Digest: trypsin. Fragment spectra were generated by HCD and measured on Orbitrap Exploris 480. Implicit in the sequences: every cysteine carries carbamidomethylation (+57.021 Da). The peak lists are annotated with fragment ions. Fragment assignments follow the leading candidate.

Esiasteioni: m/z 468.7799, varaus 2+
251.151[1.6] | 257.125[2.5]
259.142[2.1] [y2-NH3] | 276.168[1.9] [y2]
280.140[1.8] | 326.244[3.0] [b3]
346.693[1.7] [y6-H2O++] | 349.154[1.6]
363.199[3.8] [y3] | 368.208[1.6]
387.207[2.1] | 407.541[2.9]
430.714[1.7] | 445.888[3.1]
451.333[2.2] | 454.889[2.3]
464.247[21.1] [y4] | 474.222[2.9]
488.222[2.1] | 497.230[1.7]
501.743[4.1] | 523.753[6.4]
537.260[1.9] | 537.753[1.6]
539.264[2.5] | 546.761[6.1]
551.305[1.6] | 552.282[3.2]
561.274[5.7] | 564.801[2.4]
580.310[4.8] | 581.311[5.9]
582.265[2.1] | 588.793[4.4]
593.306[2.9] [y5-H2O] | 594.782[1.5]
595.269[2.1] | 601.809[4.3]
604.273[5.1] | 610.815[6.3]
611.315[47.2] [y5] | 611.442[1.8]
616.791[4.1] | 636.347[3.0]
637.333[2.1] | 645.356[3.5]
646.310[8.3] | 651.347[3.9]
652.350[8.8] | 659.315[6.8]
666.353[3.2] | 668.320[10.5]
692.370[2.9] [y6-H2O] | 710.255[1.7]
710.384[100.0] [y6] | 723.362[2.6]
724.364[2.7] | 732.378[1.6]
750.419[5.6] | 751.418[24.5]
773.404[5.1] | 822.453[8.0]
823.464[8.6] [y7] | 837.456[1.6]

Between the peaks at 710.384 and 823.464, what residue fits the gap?
Gap 113.080: leucine or isoleucine (L/I), residue mass 113.084.

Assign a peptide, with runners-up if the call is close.
LIVFTSTR (prob. 0.99)

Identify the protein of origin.
Tol-Pal system protein TolB (tolB, Q84FF7), residues 386 to 393 (other genes whose proteins hold it: 1).

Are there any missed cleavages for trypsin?
No.